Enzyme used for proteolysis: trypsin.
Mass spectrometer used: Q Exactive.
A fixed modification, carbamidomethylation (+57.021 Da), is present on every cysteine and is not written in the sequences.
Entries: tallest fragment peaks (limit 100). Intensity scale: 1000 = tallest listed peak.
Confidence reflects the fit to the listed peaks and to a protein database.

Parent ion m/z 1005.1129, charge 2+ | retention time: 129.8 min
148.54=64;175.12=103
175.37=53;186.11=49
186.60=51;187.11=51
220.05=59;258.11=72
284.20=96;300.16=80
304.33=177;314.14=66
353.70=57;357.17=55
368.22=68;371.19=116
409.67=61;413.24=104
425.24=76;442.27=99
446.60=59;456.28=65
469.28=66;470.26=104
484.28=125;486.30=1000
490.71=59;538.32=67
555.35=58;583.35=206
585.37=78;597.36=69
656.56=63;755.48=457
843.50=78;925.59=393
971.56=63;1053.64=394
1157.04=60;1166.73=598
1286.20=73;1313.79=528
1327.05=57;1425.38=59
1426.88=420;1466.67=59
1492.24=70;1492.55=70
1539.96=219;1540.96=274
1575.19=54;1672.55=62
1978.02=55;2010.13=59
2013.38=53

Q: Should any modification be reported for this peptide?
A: None.

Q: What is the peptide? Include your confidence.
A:
#1 VAEGLILFIQGLGLVPTLR (confidence 99%)

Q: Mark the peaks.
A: 175.12 y1 +R | 486.30 y4 +PTL | 585.37 y5 +V | 755.48 y7 +GL | 925.59 y9 +GL | 1053.64 y10 +Q | 1166.73 y11 +I | 1313.79 y12 +F | 1426.88 y13 +L | 1539.96 y14 +I | 300.16 b3 +VAE | 357.17 b4 +G | 470.26 b5 +L | 583.35 b6 +I | 843.50 b8 +LF | 469.28 y4-NH3 | 442.27 a5 | 555.35 a6 | 258.11 int. AEG | 284.20 int. GLI | 371.19 int. AEGL | 413.24 int. EGLI | 1540.96 y14 isotope

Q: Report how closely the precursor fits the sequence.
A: The theoretical value, m/z 1005.1115, yields a relative error of +1.4 ppm.

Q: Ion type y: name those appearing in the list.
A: y1, y4, y5, y7, y9, y10, y11, y12, y13 and y14.